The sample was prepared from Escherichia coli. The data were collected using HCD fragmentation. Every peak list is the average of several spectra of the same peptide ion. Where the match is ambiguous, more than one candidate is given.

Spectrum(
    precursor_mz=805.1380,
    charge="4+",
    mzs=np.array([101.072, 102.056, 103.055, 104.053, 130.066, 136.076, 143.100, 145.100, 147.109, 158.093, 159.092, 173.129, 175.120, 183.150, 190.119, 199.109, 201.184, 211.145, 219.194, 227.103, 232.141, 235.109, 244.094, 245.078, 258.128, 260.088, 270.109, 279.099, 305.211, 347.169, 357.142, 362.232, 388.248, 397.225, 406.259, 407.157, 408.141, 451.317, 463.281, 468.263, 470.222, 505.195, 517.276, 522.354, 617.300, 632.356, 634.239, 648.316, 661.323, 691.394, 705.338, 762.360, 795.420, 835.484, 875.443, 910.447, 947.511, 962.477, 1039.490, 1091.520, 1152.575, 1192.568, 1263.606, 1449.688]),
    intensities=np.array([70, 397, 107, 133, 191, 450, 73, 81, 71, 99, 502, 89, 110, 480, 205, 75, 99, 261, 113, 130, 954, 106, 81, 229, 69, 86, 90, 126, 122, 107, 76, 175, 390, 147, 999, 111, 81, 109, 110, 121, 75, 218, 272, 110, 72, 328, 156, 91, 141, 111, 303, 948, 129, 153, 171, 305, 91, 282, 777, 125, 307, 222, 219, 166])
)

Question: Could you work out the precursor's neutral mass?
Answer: 3216.523 Da, i.e. (m/z − 1.00728) × 4.

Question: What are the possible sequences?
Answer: {"[+304.2054]-TPEYDELFSGDPIWATESIGGMGLDGR": 0.99}

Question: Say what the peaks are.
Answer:
406.259  b1
232.141  y2
762.360  y8
1039.490  b6
159.092  Imm-W
183.150  internal PI-CO
136.076  Imm-Y
102.056  Imm-E
632.356  b3
1152.575  b7
910.447  b5
705.338  y7
962.477  y10
517.276  y5
211.145  internal PI
245.078  internal DE
1192.568  y12
1263.606  y13
505.195  internal PEYD
875.443  y9
1449.688  y14
634.239  internal PEYDE
397.225  internal PIW
104.053  Imm-M
227.103  internal PE
795.420  b4
279.099  internal YD
1091.520  y11
305.211  whole tag
468.263  internal PIWA
407.157  internal FSGD
175.120  y1
347.169  y3
235.109  internal FS
158.093  y1-NH3
648.316  y6
270.109  internal GDP
260.088  internal SGD
408.141  internal EYD
357.142  internal SGDP
199.109  internal PE-CO
258.128  internal WA

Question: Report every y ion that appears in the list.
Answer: y1, y2, y3, y5, y6, y7, y8, y9, y10, y11, y12, y13 and y14.